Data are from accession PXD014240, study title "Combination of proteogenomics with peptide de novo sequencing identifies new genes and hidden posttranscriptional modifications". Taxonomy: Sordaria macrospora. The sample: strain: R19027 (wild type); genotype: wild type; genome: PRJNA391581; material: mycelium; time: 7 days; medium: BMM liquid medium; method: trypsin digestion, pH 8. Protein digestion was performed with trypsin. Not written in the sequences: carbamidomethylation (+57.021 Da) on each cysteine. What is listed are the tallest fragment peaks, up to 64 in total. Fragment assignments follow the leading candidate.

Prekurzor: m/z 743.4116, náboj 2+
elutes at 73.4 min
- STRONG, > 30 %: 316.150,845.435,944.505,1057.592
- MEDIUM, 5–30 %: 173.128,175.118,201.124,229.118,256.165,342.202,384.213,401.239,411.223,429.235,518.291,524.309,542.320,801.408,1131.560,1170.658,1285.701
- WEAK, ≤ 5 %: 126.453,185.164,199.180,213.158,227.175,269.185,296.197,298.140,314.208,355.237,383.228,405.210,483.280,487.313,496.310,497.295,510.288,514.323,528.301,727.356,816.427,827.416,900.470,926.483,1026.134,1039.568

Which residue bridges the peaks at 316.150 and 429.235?
The gap comes to 113.085. The residue that fits is leucine or isoleucine (L/I), residue mass 113.084.

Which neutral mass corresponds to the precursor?
1484.809 Da, from (m/z − 1.00728) × 2.

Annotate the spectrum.
y(8) at 944.505, y(7) at 845.435, b(3) at 316.150, y(9) at 1057.592, b(4) at 429.235, b(2) at 201.124, a(2) at 173.128, b(4)-H2O at 411.223, b(5) at 542.320, LD internal at 229.118, y(11) at 1285.701, a(4) at 401.239, LDL internal at 342.202, y(1) at 175.118, b(5)-H2O at 524.309, y(4) at 518.291, a(5) at 514.323, LL internal at 227.175, y(8)-H2O at 926.483, LVT internal at 314.208, b(3)-H2O at 298.140, y(7)-H2O at 827.416, LV-CO internal at 185.164, LL-CO internal at 199.180, y(6)-NH3 at 727.356, LVT-H2O internal at 296.197, y(9)-H2O at 1039.568, LV internal at 213.158, y(3) at 405.210

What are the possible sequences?
  SLDLLVTPELTER | firm, 99%

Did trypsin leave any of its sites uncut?
Count: 0.

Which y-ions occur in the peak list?
y1, y3, y4, y7, y8, y9 and y11.

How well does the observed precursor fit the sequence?
Error 0.0 ppm vs. calculated m/z 743.4116.

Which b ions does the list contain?
b2, b3, b4 and b5.